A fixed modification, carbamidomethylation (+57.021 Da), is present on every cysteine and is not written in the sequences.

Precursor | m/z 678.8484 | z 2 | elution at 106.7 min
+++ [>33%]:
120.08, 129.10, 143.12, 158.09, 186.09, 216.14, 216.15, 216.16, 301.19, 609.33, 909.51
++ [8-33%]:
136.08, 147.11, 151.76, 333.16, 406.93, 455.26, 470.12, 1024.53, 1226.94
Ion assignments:
- y1, 147.11
- y3, 301.19
- y9, 909.51
- y9^2, 455.26
- y10, 1024.53
- b2, 186.09
- b3, 333.16
- y1-H2O, 129.10
- a2, 158.09
- PNGILN internal, 609.33
- Imm-F, 120.08
What it could be:
#1 NAFDPNGILNPGK (0.90)
Mods: none; Chemical formula: C60H93N17O19; Calculated monoisotopic mass: 1355.6834 Da; Precursor error: -0.8 ppm; Explained intensity: 62%; From protein: Glycolate oxidase subunit glcd (NAMH_0817, B9L9B2); Position in protein: 445-457; Measured neutral mass: 1355.682 Da; Order taken from the database: N1-A2, P5-N10, P11-G12

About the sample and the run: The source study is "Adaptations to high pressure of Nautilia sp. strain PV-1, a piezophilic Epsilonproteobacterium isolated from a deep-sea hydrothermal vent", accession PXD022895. The sample was taken from Nautilia sp. PV-1. Sample conditions: strain: PV-1; material: cells; genome: NZ_CP026530. Digested with trypsin. Instrument = Q Exactive HF.